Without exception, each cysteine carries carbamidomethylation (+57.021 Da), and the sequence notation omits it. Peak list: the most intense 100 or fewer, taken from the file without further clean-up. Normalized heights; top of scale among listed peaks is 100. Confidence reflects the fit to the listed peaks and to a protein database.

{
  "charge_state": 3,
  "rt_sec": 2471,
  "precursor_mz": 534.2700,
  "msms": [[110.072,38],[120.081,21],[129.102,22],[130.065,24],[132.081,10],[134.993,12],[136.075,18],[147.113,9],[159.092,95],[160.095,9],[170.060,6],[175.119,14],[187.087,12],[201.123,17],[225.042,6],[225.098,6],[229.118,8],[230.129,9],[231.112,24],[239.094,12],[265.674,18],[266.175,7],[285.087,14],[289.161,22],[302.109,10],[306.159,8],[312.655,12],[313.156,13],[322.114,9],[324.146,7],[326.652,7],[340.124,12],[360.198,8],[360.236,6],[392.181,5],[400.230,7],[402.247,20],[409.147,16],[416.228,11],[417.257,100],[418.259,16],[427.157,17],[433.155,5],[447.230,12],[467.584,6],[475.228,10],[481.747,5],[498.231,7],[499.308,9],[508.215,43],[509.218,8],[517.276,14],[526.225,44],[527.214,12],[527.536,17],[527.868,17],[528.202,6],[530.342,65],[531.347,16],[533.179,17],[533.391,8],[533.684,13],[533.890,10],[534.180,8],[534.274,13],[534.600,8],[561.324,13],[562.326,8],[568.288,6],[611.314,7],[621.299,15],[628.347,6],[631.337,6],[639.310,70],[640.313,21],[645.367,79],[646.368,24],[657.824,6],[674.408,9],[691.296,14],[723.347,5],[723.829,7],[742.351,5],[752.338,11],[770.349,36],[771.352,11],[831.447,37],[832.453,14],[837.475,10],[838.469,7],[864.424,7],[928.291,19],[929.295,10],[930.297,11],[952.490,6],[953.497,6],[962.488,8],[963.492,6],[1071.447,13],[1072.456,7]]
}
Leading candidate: SDHSVIMWDIGGRK
Probability correct: 0.99
Modifications: none; Mass error: +3.4 ppm; Protein: WD repeat and FYVE domain-containing protein 2 (WDFY2, Q96P53); Position in protein: 219-232; Observed mass: 1599.788 Da
Peak labels: 417.257 y4; 159.092 imm. W; 645.367 y6; 639.310 b6; 530.342 y5; 526.225 b5; 508.215 b5-H2O; 110.072 imm. H; 831.447 y7; 770.349 b7; 646.368 y6 M+1; 129.102 y1-H2O; 640.313 b6 M+1; 265.674 y5²⁺; 201.123 DI-CO internal; 427.157 b4; 409.147 b4-H2O; 418.259 y4 M+1; 531.347 y5 M+1; 621.299 b6-H2O; 832.453 y7 M+1; 1071.447 b9; 340.124 b3; 771.352 b7 M+1; 416.228 y7²⁺; 752.338 b7-H2O; 160.095 imm. W M+1; 322.114 b3-H2O; 147.113 y1; 229.118 DI internal; 509.218 b5-H2O M+1; 962.488 y8; 1072.456 b9 M+1; 400.230 y4-NH3; 498.231 a5; 266.175 y5²⁺ M+1; 611.314 a6; 628.347 y6-NH3; 225.098 HS internal; 963.492 y8 M+1; 631.337 y11²⁺; 360.236 y3; 481.747 y8²⁺; 742.351 a7; 433.155 MWD internal

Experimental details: Species sampled: Homo sapiens. Dissociation method: HCD.